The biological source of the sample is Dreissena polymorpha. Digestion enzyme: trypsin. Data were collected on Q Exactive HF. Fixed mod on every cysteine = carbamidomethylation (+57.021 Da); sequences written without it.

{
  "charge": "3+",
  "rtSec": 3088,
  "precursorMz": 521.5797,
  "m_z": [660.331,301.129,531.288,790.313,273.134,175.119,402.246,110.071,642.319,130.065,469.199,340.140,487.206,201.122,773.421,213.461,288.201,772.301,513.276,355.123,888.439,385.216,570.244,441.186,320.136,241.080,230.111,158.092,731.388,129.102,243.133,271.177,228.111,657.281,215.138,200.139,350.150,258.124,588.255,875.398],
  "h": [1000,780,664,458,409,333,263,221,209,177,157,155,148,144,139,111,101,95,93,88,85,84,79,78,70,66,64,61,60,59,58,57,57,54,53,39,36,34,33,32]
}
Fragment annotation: imm(H) = 110.07, y1-17 = 158.09, y1 = 175.12, IE-28 internal = 215.14, IE internal = 243.13, y2-17 = 271.18, a2 = 273.13, y2 = 288.20, b2 = 301.13, YW internal = 350.15, y3-17 = 385.22, y3 = 402.25, b3-18 = 469.20, b3 = 487.21, y4-18 = 513.28, y4 = 531.29, b4-18 = 570.24, b4 = 588.26, y5-18 = 642.32, b5-18 = 657.28, y5 = 660.33, b6-18 = 772.30, y6 = 773.42, b6 = 790.31, y7 = 888.44
Suggested sequence: HYWTSDIEENIR, secure
Modifications: none | Elemental formula: C69H99N19O23 | Precursor mass error: +0.7 ppm | Backbone bonds with an ion: 10 of 11 | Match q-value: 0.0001 | Protein match: phosphoenolpyruvate carboxykinase (GTP) (DPMN_174514, A0A9D4E6I1) | Position in protein: 604-615 | Protein's organism: Dreissena polymorpha | Order taken from the database: H1-Y2